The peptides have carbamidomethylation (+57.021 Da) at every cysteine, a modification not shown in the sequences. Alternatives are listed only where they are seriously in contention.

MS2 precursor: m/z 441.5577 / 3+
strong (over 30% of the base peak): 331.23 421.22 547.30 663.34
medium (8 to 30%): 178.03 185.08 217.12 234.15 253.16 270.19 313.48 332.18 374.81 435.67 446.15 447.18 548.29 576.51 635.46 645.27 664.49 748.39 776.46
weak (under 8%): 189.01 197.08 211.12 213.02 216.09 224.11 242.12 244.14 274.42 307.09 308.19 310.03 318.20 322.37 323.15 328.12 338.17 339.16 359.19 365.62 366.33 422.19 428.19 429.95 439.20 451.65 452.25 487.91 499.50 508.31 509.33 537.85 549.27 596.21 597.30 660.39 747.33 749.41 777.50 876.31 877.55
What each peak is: 439.20 y7 2+ | 547.30 y9 2+ | 446.15 b4 | 428.19 b4-H2O | 645.27 b6-NH3 | 331.23 b3 or y5 2+ | 435.67 parent-H2O 3+
Peptide: TKTDSESWQIK (70%)

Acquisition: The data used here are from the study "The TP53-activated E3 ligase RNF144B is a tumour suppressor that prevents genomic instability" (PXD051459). Organism of origin: Mus musculus. Conditions of this sample: material: oncogene-expressing (E1A, HRas G12V) mouse embryonic fibroblasts; genotype: Rnf144b knockdown (shRNA); medium: DMEM with 10% FBS. Proteins were proteolysed with trypsin. The spectra come from Orbitrap Eclipse, and fragmentation was by HCD. The fragment scans are low resolution (about ±0.5 m/z).